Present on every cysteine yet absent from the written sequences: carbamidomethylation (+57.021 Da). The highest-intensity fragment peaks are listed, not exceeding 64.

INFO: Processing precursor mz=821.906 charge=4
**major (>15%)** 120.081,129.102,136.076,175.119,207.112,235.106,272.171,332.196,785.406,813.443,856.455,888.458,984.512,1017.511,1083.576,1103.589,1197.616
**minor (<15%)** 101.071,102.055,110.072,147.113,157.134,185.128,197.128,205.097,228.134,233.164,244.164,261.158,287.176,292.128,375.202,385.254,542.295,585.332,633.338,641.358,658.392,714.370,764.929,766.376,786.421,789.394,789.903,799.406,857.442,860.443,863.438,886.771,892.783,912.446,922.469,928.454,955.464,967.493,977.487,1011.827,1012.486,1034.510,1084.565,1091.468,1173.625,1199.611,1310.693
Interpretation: AYGETSPHTFQLDLFFNNVSKPSAPVFDR [very likely, 90%]
Modified residues: none; Elemental formula: C151H218N38O45; Cleavages seen: 10 of 28; From protein: Protein virilizer homolog (Virma, A2AIV2); Protein positions: 58-86
Interpreted peaks: {"101.071": "Q immonium", "102.055": "E immonium", "110.072": "H immonium", "120.081": "F immonium", "136.076": "Y immonium", "175.119": "y1+", "197.128": "internal-PV", "207.112": "a2+", "233.164": "internal-LF-CO", "235.106": "b2+", "261.158": "internal-LF", "292.128": "b3+", "633.338": "y5+", "789.394": "y14++", "789.903": "y14++ iso1", "860.443": "y22+++", "888.458": "y8+", "892.783": "y23+++", "1017.511": "y27+++", "1091.468": "b10+", "1103.589": "y10+"}
Probably co-isolated: LAFLNVQAAEEALPR (2+, m/z 821.45): b2+ 185.128, y2+ 272.171, b3+ 332.196, y3+ 385.254, y5+ 585.332, b6+ 658.392, y8+ 856.455, y9+ 984.512, y10+ 1083.576, y11+ 1197.616

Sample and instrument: The biological material was derived from Mus musculus. The sample: strain: E14 embryonic stem cells; material: nuclear extract; genotype: endogenous N-terminal FLAG-HA-tagged Kat6b; treatment: FLAG affinity purification, bait KAT6B; extract: anti-FLAG pull-down eluate, in-gel trypsin digest. The proteins were cleaved with trypsin. MS/MS on Orbitrap Fusion Lumos, fragmentation by HCD.